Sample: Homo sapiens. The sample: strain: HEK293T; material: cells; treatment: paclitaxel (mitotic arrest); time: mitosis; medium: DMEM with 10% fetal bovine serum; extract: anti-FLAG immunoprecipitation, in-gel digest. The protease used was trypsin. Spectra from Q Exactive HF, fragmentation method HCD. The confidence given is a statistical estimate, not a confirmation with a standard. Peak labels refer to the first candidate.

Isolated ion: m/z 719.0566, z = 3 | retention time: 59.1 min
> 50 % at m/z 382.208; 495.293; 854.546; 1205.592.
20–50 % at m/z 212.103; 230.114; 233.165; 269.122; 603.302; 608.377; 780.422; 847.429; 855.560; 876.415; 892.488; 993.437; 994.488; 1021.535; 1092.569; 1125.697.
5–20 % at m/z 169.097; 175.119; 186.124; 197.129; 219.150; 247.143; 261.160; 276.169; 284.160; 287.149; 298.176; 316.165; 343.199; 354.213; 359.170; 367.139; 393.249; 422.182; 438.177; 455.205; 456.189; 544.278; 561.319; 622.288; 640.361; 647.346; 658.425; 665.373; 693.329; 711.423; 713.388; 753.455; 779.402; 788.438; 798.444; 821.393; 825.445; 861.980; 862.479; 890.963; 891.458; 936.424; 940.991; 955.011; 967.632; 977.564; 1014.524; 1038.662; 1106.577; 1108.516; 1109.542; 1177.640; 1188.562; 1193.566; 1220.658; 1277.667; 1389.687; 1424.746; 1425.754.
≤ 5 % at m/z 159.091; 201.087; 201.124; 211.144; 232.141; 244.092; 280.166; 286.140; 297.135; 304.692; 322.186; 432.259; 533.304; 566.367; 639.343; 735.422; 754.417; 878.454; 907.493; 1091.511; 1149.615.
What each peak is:
| m/z | ion |
|---|---|
| 175.119 | y1 |
| 186.124 | y3-H2O(2+) |
| 276.169 | y2 |
| 316.165 | b2-NH3 |
| 432.259 | b3 |
| 647.346 | y5-H2O |
| 665.373 | y5 |
| 713.388 | precursor-NH3(3+) |
| 779.402 | y6 |
| 788.438 | b7 |
| 892.488 | y7 |
| 1021.535 | y8 |
| 1092.569 | y9 |
| 1220.658 | y10 |
First choice: K[+57.0215]FVADGIFKAELNEFLTR - weak; else [+57.0215]-KFVADGIFKAELNEFLTR - very weak; else KFVADGIFK[+57.0215]AELNEFLTR - very weak
Same sequence; the site is what is uncertain.
Neutral mass: 2154.148 Da